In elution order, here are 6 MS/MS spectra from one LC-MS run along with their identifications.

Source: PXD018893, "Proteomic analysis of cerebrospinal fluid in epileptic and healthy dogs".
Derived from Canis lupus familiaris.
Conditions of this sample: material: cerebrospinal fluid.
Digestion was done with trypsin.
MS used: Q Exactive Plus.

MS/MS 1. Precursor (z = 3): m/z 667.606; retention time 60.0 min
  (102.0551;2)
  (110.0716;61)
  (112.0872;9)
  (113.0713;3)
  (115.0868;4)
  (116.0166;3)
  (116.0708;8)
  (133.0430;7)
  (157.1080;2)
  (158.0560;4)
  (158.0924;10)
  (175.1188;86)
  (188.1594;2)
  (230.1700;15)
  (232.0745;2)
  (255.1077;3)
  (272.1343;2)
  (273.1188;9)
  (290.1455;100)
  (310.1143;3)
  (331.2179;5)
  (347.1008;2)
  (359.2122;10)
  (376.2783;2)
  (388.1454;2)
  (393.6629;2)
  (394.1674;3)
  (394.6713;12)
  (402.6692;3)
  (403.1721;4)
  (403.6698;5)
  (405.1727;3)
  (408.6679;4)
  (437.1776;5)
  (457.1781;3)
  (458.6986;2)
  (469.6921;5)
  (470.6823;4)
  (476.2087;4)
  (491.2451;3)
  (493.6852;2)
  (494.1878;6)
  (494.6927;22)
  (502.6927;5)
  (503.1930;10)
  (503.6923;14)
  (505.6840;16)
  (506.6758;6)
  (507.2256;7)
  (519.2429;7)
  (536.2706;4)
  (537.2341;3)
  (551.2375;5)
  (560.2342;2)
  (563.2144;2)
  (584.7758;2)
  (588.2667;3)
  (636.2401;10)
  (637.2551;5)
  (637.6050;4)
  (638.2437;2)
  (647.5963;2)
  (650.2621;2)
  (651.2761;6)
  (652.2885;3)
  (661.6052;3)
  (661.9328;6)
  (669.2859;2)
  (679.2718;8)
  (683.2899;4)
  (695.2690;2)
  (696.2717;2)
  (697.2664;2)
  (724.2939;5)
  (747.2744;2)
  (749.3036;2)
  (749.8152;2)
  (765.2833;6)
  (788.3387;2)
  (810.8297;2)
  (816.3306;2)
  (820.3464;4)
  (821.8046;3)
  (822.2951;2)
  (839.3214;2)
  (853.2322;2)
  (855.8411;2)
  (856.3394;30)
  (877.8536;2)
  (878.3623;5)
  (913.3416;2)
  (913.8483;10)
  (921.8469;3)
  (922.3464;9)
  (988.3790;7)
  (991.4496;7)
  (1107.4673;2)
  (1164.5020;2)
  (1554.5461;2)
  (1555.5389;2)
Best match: (+229.16)-EC(+57.02)C(+57.02)HGDLLEC(+57.02)ADDR with a sodium ion in place of a proton (+21.982 Da); the site is not settled (highly likely)
Fragment assignments:
mz,ion
175.1188,y1
290.1455,y2
405.1727,y3
476.2087,y4
636.2401,y5
765.2833,y6
878.3623,y7
991.4496,y8
821.8046,y13^2
359.2122,b1
519.2429,b2
679.2718,b3
816.3306,b4
408.6679,b4^2
437.1776,b5^2
505.6840,b6^2
683.2899,b9^2
856.3394,b12^2
913.8483,b13^2
157.1080,y1-H2O
158.0924,y1-NH3
272.1343,y2-H2O
273.1188,y2-NH3
388.1454,y3-NH3
747.2744,y6-H2O
331.2179,a1
491.2451,a2
651.2761,a3
788.3387,a4
661.6052,p-H2O^3
661.9328,p-NH3^3
232.0745,C(+57.02)A internal
347.1008,C(+57.02)AD internal
102.0551,Imm-E
110.0716,Imm-H
112.0872,Imm-R-NH3
133.0430,Imm-C(cam)
230.1700,intact tag

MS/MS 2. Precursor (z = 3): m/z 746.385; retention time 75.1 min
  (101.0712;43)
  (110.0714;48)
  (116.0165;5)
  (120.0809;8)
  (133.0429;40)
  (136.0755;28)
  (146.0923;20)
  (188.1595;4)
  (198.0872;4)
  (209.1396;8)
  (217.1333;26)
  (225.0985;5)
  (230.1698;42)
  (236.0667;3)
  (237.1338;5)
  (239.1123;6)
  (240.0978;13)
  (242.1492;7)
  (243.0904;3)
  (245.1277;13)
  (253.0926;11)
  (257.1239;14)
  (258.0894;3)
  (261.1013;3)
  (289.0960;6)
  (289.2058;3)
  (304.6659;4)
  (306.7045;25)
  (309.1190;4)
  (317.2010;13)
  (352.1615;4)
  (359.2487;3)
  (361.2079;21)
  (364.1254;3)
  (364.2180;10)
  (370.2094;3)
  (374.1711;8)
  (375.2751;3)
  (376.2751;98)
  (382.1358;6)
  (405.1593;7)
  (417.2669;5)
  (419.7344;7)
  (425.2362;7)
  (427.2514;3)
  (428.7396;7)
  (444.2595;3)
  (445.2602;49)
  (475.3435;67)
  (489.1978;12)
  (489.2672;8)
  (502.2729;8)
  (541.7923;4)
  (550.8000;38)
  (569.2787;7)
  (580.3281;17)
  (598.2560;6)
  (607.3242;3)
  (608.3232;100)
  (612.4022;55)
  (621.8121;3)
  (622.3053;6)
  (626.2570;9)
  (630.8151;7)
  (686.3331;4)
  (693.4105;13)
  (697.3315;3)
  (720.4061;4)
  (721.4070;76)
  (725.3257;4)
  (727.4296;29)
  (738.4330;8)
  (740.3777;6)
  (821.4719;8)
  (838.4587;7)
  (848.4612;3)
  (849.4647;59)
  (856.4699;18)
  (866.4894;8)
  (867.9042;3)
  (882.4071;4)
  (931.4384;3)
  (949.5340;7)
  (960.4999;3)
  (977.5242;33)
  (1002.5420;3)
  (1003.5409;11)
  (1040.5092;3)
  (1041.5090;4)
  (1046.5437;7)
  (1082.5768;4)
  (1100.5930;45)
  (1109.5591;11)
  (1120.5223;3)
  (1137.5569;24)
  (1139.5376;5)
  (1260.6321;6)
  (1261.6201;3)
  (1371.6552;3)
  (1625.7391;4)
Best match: (+229.16)-SQYLQQC(+57.02)PFEDHVK(+229.16) (almost certain)
Elemental formula: C94[13C]8H155N23[15N]2O29S
Calculated monoisotopic mass: 2236.1352 Da
Cleavages seen: 13 of 13
Protein match: Albumin (ALB, P49822)
Species: Canis lupus
Stretches of unproven order: none
Fragment assignments:
mz,ion
376.2751,y1
475.3435,y2
612.4022,y3
306.7045,y3^2
727.4296,y4
364.2180,y4^2
856.4699,y5
428.7396,y5^2
1003.5409,y6
502.2729,y6^2
1100.5930,y7
550.8000,y7^2
1260.6321,y8
630.8151,y8^2
317.2010,b1
445.2602,b2
608.3232,b3
721.4070,b4
849.4647,b5
977.5242,b6
1137.5569,b7
1625.7391,b11
931.4384,b13^2
359.2487,y1-NH3
838.4587,y5-H2O
419.7344,y5-H2O^2
1082.5768,y7-H2O
541.7923,y7-H2O^2
621.8121,y8-H2O^2
622.3053,y8-NH3^2
1371.6552,y9-NH3
686.3331,y9-NH3^2
427.2514,b2-H2O
960.4999,b6-NH3
1120.5223,b7-NH3
289.2058,a1
417.2669,a2
580.3281,a3
693.4105,a4
821.4719,a5
949.5340,a6
1109.5591,a7
740.3777,p-H2O^3
209.1396,HV-CO internal
217.1333,PF-CO internal
225.0985,DH-CO internal
237.1338,HV internal
242.1492,LQ internal
245.1277,PF internal
253.0926,DH internal
257.1239,QQ internal
258.0894,C(+57.02)P internal
261.1013,QC(+57.02)-CO internal
289.0960,QC(+57.02) internal
352.1615,DHV internal
364.1254,EDH-H2O internal
370.2094,LQQ internal
374.1711,PFE internal
382.1358,EDH internal
405.1593,C(+57.02)PF internal
489.1978,PFED internal
626.2570,PFEDH internal
725.3257,PFEDHV internal
101.0712,Imm-Q
110.0714,Imm-H
120.0809,Imm-F
133.0429,Imm-C(cam)
136.0755,Imm-Y
230.1698,intact tag

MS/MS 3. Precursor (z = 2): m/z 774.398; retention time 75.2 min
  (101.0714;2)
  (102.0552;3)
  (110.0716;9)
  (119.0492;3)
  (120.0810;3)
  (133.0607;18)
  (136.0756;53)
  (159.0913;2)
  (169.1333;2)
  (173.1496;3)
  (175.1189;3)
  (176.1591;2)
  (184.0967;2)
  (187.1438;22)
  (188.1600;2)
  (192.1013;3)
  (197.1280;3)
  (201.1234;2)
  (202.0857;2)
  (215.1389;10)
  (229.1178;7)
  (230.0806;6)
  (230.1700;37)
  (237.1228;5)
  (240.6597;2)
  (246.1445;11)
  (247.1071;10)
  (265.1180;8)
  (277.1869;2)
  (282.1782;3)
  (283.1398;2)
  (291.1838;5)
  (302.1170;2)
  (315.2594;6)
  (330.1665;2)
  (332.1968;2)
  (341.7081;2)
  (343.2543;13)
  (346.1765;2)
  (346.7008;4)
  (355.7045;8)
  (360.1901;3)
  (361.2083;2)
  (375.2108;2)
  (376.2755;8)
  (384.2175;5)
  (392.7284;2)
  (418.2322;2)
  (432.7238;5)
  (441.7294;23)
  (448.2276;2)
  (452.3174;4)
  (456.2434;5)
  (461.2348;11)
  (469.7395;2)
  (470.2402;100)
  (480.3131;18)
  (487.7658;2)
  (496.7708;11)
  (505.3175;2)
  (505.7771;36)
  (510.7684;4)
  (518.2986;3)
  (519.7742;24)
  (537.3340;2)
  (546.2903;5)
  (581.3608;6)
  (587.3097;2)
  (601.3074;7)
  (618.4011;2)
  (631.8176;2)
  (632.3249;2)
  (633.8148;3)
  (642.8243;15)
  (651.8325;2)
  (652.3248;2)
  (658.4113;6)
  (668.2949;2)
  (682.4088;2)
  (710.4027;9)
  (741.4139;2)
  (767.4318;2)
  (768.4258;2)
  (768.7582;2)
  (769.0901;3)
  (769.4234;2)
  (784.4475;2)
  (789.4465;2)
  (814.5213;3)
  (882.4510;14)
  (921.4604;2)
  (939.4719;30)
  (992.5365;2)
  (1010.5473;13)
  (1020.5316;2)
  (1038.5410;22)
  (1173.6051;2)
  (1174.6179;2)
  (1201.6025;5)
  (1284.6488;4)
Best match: (+229.16)-LHTEGDGVYTLN (almost certain)
Elemental formula: C65[13C]4H107N16[15N]O23
Calculated monoisotopic mass: 1546.7830 Da
Cleavages seen: 11 of 11
Stretches of unproven order: none
Fragment assignments:
mz,ion
133.0607,y1
246.1445,y2
343.2543,b1
480.3131,b2
581.3608,b3
710.4027,b4
767.4318,b5
882.4510,b6
441.7294,b6^2
939.4719,b7
470.2402,b7^2
1038.5410,b8
519.7742,b8^2
1201.6025,b9
601.3074,b9^2
651.8325,b10^2
229.1178,y2-NH3
330.1665,y3-NH3
432.7238,b6-H2O^2
921.4604,b7-H2O
461.2348,b7-H2O^2
1020.5316,b8-H2O
510.7684,b8-H2O^2
1284.6488,b10-H2O
642.8243,b10-H2O^2
315.2594,a1
452.3174,a2
682.4088,a4
1010.5473,a8
1173.6051,a9
187.1438,TL-CO internal
197.1280,TL-H2O internal
215.1389,TL internal
237.1228,YT-CO internal
247.1071,YT-H2O internal
265.1180,YT internal
102.0552,Imm-E
110.0716,Imm-H
136.0756,Imm-Y
230.1700,intact tag
1174.6179,a9+i

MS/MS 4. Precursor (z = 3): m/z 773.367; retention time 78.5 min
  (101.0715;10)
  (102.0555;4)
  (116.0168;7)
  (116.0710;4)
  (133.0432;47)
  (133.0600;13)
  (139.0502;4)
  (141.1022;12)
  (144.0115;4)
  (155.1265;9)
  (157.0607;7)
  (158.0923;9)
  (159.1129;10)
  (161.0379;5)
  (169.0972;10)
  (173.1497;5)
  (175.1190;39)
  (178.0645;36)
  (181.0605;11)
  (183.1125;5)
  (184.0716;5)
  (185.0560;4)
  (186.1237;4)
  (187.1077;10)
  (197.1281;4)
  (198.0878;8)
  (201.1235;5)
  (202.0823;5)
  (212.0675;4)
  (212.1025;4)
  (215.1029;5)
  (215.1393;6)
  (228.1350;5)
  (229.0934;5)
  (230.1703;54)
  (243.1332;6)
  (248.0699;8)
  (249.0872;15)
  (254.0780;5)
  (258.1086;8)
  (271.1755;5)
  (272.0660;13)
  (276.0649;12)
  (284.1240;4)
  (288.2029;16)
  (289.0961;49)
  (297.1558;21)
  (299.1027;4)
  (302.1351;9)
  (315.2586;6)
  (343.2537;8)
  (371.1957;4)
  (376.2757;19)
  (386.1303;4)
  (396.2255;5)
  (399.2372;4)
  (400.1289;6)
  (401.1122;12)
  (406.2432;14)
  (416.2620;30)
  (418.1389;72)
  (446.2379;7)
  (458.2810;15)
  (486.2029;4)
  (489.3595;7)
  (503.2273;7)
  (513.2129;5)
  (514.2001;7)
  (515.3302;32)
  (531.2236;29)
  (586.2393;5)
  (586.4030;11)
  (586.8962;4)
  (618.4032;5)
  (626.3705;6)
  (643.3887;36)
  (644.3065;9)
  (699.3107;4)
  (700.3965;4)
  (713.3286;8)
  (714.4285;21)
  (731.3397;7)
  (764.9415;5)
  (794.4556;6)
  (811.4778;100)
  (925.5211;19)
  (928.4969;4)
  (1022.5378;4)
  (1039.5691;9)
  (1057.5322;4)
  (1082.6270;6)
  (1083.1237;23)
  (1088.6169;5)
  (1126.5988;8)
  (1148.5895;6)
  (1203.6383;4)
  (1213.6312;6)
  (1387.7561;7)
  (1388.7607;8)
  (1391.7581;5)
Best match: C(+57.02)QEILSVDC(+57.02)SSNNPAQVQLR (almost certain)
Elemental formula: C93H156N30O35S2
Calculated monoisotopic mass: 2317.0791 Da
Cleavages seen: 16 of 19
Protein match: Clusterin (CLU, P25473)
Species: Canis lupus
Stretches of unproven order: C1-Q2, V7-C9
Fragment assignments:
mz,ion
175.1190,y1
288.2029,y2
416.2620,y3
515.3302,y4
643.3887,y5
714.4285,y6
811.4778,y7
406.2432,y7^2
925.5211,y8
1039.5691,y9
1126.5988,y10
1213.6312,y11
289.0961,b2
418.1389,b3
531.2236,b4
644.3065,b5
731.3397,b6
158.0923,y1-NH3
271.1755,y2-NH3
399.2372,y3-NH3
794.4556,y7-NH3
1022.5378,y9-NH3
400.1289,b3-H2O
401.1122,b3-NH3
513.2129,b4-H2O
514.2001,b4-NH3
713.3286,b6-H2O
133.0432,a1
503.2273,a4
141.1022,PA-CO internal
159.1129,SV-CO internal
169.0972,PA internal
183.1125,LS-H2O internal
184.0716,SN-H2O internal
187.1077,SV internal
201.1235,LS internal
202.0823,SN internal
212.1025,NP internal
215.1029,VD internal
215.1393,EI-CO internal
228.1350,QV internal
229.0934,NN internal
243.1332,EI internal
248.0699,C(+57.02)S internal
258.1086,QE internal
276.0649,DC(+57.02) internal
284.1240,SVD-H2O internal
297.1558,PAQ internal
302.1351,SVD internal
371.1957,QEI internal
396.2255,PAQV internal
101.0715,Imm-Q
102.0555,Imm-E

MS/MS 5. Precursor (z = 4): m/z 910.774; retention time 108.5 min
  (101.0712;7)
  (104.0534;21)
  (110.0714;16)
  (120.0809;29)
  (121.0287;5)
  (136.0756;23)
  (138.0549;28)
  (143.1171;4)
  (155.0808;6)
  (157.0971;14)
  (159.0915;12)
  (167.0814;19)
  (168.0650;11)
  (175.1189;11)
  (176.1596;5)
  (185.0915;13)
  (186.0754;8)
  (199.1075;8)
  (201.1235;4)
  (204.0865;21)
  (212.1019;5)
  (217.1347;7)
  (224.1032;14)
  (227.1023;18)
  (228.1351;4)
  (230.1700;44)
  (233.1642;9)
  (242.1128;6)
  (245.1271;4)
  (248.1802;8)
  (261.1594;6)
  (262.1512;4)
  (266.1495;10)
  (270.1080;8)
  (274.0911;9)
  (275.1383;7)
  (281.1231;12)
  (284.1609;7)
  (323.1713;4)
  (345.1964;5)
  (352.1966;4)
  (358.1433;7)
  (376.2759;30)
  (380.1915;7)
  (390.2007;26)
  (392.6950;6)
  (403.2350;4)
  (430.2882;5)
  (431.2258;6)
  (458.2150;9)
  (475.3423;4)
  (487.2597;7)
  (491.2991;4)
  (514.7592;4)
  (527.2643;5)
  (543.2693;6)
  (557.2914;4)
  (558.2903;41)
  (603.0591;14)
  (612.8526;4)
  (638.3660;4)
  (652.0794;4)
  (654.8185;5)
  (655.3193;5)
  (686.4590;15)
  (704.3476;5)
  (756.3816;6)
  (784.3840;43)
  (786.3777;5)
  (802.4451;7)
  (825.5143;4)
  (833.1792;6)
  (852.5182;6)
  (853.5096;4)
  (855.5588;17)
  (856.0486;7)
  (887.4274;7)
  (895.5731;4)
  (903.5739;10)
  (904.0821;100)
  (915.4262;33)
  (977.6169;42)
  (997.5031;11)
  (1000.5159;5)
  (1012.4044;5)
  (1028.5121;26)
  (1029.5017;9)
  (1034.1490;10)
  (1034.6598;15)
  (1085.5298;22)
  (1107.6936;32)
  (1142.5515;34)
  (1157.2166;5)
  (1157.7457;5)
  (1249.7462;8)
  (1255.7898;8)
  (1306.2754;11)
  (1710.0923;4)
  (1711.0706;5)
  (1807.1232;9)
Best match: (+229.16)-C(+57.02)PAPEMLGGPSVFIFPPK(+229.16)PK(+229.16)DTLLIAR as its M+1 isotope (almost certain)
Elemental formula: C161[13C]12H279N36[15N]3O41S2
Calculated monoisotopic mass: 3638.0701 Da
Cleavages seen: 17 of 26
Stretches of unproven order: P4-E5, P10-S11, P17-K18, P19-D21, T22-A26
Fragment assignments:
mz,ion
175.1189,y1
686.4590,y6
1255.7898,y9
1710.0923,y11
855.5588,y11^2
904.0821,y12^2
603.0591,y12^3
977.6169,y13^2
652.0794,y13^3
1034.1490,y14^2
1107.6936,y15^2
1157.2166,y16^2
833.1792,y18^3
1306.2754,y20^2
390.2007,b1
487.2597,b2
558.2903,b3
784.3840,b5
915.4262,b6
1028.5121,b7
1085.5298,b8
1142.5515,b9
895.5731,y12-NH3^2
887.4274,a6
1000.5159,a7
155.0808,GP internal
157.0971,PS-CO internal
167.0814,PS-H2O internal
185.0915,PS internal
199.1075,PE-CO internal
212.1019,GGP internal
217.1347,FP-CO internal
224.1032,GPS-H2O internal
227.1023,PE internal
228.1351,LGG internal
233.1642,FI-CO internal
242.1128,GPS internal
245.1271,FP internal
261.1594,FI internal
266.1495,PAP internal
284.1609,PSV internal
358.1433,PEM internal
431.2258,PSVF internal
104.0534,Imm-M
120.0809,Imm-F
230.1700,intact tag
1034.6598,y14^2+i

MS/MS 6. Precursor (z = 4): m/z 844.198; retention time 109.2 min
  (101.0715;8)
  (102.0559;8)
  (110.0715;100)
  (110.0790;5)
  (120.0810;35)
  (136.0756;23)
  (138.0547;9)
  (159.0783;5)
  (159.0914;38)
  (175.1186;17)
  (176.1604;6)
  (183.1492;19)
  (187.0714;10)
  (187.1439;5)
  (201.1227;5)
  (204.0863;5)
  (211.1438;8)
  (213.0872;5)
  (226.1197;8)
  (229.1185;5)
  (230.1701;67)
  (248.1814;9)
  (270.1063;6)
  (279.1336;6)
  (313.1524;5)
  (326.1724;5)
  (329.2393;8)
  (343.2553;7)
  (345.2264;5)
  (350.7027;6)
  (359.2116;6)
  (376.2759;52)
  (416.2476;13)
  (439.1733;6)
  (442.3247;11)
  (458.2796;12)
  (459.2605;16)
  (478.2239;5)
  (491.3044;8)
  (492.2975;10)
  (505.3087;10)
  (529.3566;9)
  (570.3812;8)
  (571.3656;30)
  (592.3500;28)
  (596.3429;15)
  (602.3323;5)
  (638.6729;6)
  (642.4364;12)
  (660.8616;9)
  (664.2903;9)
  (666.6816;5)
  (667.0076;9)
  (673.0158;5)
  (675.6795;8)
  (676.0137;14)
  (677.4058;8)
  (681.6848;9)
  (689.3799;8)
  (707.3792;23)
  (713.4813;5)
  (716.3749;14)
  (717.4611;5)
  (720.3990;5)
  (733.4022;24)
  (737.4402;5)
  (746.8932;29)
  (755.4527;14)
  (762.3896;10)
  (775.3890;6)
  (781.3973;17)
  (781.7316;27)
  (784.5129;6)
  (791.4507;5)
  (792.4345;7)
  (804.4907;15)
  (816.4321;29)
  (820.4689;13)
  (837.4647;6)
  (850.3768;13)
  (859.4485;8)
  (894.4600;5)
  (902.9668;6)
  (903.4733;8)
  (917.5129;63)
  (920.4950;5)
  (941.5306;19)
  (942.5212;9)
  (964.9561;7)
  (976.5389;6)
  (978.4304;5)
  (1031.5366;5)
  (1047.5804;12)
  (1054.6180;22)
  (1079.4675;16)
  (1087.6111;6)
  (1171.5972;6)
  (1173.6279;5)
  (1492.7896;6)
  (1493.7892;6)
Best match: (+229.16)-EVLPSWLHWDPQSHTLEGLPLDTDK(+229.16) as its M+2 isotope (almost certain)
Elemental formula: C149[13C]8H237N35[15N]2O45
Calculated monoisotopic mass: 3370.7603 Da
Cleavages seen: 20 of 24
Protein match: Dystroglycan 1 (DAG1, Q9TSZ6)
Species: Canis lupus
Stretches of unproven order: P4-S5, P11-Q12, H14-T15, L16-E17
Fragment assignments:
mz,ion
376.2759,y1
491.3044,y2
592.3500,y3
707.3792,y4
820.4689,y5
917.5129,y6
459.2605,y6^2
1087.6111,y8
359.2116,b1
458.2796,b2
571.3656,b3
755.4527,b5
941.5306,b6
1054.6180,b7
596.3429,b8^2
689.3799,b9^2
1492.7896,b10
746.8932,b10^2
859.4485,b12^2
902.9668,b13^2
681.6848,b15^3
762.3896,b17^3
1171.5972,b18^2
781.3973,b18^3
737.4402,b5-H2O
894.4600,b13-NH3^2
159.0783,EG-CO internal
183.1492,LP-CO internal
187.0714,EG internal
201.1227,LD-CO internal
211.1438,LP internal
213.0872,DP internal
226.1197,PQ internal
229.1185,LD internal
313.1524,PQS internal
326.1724,PLD internal
439.1733,HWD internal
101.0715,Imm-Q
102.0559,Imm-E
110.0715,Imm-H
159.0914,Imm-W
230.1701,intact tag
781.7316,b18^3+i
903.4733,b13^2+i
1493.7892,b10+i